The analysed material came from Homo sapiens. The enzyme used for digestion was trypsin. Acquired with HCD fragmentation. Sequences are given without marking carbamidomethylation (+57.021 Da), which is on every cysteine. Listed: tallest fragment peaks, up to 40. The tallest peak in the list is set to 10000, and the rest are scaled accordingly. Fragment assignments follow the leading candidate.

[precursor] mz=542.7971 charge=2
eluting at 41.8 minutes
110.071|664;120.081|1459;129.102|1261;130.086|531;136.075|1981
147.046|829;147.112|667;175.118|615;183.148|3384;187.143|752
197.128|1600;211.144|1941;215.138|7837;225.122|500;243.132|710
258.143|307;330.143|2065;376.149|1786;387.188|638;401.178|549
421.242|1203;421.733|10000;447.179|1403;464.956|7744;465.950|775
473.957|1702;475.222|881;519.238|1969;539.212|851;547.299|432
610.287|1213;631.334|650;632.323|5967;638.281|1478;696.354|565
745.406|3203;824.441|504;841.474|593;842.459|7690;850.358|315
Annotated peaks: 129.102: y1-18, 130.086: y1-17, 147.112: y1, 183.148: int IP-28, 211.144: int IP, 215.138: a2, 225.122: b2-18, 243.132: b2, 258.143: y2-18, 387.188: y3-17, 421.733: y7(2+), 519.238: y4, 632.323: y5, 696.354: int PLLN(+0.98)QE, 745.406: y6, 824.441: y7-18, 842.459: y7
Best hit: EIPLLN(+0.98)QEK (moderate, 70%); EIPLLNQ(+0.98)EK (very low, 30%)
The peaks do not settle the modification site.
From protein: MORC family CW-type zinc finger protein 1 (MORC1, Q86VD1); Neutral mass: 1083.580 Da